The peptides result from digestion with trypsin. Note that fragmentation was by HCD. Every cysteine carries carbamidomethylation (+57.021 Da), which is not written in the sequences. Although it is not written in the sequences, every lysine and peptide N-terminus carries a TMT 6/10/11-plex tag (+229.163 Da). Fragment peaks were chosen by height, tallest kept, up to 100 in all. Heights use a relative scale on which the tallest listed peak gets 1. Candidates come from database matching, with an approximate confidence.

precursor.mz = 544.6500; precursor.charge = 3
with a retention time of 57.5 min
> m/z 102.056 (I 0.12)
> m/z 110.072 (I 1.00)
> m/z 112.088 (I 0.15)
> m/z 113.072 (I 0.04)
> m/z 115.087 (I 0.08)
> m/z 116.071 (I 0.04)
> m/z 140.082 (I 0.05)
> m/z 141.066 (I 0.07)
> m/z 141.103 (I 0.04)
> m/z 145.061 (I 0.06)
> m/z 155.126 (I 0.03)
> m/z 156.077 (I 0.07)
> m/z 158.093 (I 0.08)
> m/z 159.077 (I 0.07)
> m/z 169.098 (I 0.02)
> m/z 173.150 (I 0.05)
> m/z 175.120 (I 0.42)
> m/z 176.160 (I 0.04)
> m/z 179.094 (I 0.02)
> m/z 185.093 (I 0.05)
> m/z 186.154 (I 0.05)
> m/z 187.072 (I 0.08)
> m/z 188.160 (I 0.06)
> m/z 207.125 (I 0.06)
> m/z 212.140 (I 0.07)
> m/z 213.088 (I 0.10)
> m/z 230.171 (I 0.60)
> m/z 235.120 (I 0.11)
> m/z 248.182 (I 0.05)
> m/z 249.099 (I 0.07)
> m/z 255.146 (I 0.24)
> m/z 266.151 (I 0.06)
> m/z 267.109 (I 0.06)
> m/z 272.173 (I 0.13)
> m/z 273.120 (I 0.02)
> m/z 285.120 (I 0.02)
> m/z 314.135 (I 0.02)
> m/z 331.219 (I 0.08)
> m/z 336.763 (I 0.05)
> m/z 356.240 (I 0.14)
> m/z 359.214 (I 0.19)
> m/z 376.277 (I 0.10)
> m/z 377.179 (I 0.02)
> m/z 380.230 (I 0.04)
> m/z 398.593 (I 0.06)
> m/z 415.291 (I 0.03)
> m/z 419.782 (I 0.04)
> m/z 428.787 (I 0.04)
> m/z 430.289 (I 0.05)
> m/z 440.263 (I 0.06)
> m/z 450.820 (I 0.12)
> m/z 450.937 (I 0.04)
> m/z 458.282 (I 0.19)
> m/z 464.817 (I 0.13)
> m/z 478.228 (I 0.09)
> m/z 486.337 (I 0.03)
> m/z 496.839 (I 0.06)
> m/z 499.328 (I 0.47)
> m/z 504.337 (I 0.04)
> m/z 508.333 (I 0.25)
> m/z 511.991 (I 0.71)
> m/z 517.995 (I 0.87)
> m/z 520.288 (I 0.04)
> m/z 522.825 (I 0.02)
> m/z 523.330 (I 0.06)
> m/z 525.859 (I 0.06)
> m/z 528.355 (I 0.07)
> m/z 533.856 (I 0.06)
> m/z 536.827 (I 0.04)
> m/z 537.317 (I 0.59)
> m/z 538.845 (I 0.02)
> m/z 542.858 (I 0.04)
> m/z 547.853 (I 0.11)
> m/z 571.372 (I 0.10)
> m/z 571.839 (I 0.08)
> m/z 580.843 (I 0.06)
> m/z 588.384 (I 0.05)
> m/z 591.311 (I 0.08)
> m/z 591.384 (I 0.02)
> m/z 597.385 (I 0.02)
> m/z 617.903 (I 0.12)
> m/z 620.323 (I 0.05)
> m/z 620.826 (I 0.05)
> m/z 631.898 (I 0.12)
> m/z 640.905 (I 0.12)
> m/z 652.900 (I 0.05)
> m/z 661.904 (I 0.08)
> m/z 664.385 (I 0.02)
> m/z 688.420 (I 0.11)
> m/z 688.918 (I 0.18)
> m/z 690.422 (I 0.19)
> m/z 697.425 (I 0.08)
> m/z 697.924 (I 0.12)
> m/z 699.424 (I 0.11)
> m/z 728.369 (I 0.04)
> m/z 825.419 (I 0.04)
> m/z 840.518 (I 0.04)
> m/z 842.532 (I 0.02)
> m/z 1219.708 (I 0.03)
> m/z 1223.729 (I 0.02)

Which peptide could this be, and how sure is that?
EVIKS(+79.97)PPAPR
How sure: firm

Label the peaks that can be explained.
102.056	imm(E)
112.088	imm(R-NH3)
158.093	y1-NH3
175.120	y1
230.171	tag ion
255.146	y2-NH3
266.151	int PPA
272.173	y2
331.219	a1
359.214	b1
430.289	a2
440.263	y4
458.282	b2
464.817	b4^2+
499.328	b5-H3PO4^2+
511.991	p-H3PO4^3+
520.288	y5-NH3
537.317	y5
538.845	y8-H3PO4^2+
547.853	b6-H3PO4^2+
571.372	b3
588.384	y9-H3PO4^2+
631.898	b8-H3PO4^2+

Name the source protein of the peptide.
SAM and SH3 domain-containing protein 1 (Sash1, P59808), residues 431 to 440.

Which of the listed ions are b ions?
b1, b2, b3 and b4.